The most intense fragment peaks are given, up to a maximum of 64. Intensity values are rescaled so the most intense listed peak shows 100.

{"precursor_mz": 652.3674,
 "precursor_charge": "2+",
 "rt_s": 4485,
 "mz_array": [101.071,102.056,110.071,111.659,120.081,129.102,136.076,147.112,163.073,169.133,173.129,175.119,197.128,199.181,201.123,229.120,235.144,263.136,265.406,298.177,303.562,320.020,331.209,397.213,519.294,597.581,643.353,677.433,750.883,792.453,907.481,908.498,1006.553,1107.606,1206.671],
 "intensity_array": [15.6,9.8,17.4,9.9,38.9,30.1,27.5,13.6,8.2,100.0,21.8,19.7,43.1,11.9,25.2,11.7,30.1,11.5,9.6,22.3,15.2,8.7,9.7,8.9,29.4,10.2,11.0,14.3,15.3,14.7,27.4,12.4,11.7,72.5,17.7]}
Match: PVTVDDLLYIR
Reliability: high
Theoretical neutral mass: 1302.7184 Da; Cleavages seen: 7 of 10; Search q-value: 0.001; Precursor neutral mass: 1302.720 Da; Stretches of unproven order: L7-I10
Interpreted peaks: [(136.076, "immonium Y"), (169.133, "a2"), (173.129, "int(VT-CO)"), (175.119, "y1"), (197.128, "b2"), (201.123, "int(VT)"), (229.120, "int(DL)"), (298.177, "b3"), (643.353, "p-H2O 2+"), (677.433, "y5"), (792.453, "y6"), (907.481, "y7"), (1006.553, "y8"), (1107.606, "y9"), (1206.671, "y10")]

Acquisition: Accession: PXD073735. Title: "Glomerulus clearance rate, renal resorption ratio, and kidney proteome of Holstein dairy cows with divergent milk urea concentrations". The sample material stems from Bos taurus. Sample details: strain: German Holstein; material: kidney cortex and medulla; medium: total mixed ration, 15% crude protein. Enzymatic digestion was performed using trypsin. Instrument | Q Exactive HF.